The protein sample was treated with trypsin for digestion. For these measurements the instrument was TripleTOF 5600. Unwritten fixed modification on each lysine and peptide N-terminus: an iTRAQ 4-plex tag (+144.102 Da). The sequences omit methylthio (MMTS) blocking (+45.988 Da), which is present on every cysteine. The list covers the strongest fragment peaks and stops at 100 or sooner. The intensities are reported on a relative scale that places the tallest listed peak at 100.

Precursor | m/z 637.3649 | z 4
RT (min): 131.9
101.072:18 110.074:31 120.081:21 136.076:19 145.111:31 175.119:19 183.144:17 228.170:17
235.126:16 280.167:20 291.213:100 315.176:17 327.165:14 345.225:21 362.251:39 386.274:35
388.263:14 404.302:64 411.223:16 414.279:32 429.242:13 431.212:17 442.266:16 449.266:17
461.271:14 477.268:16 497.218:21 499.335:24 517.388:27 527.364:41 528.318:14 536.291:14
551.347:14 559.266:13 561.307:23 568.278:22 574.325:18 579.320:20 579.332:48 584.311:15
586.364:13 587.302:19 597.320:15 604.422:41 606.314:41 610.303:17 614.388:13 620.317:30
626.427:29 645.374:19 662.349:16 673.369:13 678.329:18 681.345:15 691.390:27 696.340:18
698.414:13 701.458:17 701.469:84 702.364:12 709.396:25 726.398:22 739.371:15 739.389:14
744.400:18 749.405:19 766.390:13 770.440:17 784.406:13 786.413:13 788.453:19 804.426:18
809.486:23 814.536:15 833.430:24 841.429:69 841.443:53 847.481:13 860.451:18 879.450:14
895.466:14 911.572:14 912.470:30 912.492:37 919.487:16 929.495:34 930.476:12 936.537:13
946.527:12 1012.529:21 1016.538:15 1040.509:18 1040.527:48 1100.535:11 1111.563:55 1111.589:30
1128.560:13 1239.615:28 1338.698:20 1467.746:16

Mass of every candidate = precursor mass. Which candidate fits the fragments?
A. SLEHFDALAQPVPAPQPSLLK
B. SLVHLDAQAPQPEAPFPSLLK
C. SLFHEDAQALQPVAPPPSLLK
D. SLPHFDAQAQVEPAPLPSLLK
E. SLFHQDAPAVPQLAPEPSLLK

Option D: SLPHFDAQAQVEPAPLPSLLK. Number of matched b and y ions: 7 for A, 6 for B, 7 for C, 17 for D and 9 for E.

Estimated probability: 99%
Peaks accounted for: immonium Q 101.072 | immonium H 110.074 | immonium F 120.081 | y1 291.213 | b2 345.225 | y2 404.302 | a3 414.279 | y3 517.388 | b4 579.332 | y4 604.422 | b10++ 620.317 | a5 698.414 | y5 701.469 | b5 726.398 | y14-NH3++ 809.486 | y6 814.536 | b6 841.429 | b7 912.470 | a8 1012.529 | b8 1040.527 | b9 1111.563 | b10 1239.615 | b11 1338.698 | b12 1467.746